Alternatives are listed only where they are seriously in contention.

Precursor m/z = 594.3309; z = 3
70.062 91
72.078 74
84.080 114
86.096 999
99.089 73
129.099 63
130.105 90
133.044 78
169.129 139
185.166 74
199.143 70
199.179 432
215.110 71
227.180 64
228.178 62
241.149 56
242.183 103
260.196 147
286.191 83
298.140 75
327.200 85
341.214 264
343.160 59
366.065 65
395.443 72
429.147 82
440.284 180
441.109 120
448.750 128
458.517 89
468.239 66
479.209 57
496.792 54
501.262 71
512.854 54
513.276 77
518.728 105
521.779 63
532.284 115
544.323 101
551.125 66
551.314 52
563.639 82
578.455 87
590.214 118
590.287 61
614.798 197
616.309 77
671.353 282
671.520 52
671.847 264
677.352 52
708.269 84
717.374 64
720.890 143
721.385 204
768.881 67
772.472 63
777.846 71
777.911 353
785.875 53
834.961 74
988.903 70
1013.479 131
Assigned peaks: none made
Match: unassigned

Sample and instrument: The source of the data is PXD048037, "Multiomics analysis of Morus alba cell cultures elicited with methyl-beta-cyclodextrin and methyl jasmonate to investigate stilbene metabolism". The sample material stems from Morus alba. Recorded for this sample: material: suspension culture cells; extract: total protein, phenol extraction, tryptic digest. Digest: trypsin. Fragmentation: CID; instrument: 6550 iFunnel Q-TOF LC/MS.